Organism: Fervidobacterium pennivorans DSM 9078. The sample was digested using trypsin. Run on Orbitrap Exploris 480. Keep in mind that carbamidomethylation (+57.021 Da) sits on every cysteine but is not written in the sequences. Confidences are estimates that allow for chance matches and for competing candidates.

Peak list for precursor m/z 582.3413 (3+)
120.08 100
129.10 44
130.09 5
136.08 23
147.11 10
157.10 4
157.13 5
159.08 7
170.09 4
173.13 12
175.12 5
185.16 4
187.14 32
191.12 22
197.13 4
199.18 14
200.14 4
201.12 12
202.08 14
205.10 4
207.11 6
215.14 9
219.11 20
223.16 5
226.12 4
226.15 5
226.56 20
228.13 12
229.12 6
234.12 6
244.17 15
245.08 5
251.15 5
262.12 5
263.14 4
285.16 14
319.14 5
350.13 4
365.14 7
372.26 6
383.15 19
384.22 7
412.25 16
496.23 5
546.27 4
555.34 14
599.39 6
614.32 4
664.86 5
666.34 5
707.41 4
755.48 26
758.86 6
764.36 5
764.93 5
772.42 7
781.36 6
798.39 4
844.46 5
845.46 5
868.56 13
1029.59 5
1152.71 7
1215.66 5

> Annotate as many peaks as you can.
ion	m/z
y1 +K	147.11
y2 +P	244.17
y3 +K	372.26
y5 +QV	599.39
y7 +GV	755.48
y8 +L	868.56
y11 +GNL	1152.71
y13^2 +NF	707.41
b2 +FA	219.11
y1-H2O	129.10
y1-NH3	130.09
y2-H2O	226.15
a2	191.12
int(GNL)	285.16
int(NFG)	319.14
int(GVQV)	384.22
imm(F)	120.08

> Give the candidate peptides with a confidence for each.
FAINFGNLLGVQVKPK [firm]

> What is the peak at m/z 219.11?
The ion at m/z 219.11 is b2, corresponding to the first 2 residues (FA), charge 1+.

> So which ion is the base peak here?
Peak m/z 120.08 -> imm(F): the immonium ion of phenylalanine.

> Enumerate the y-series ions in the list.
y1, y2, y3, y5, y7, y8, y11 and y13.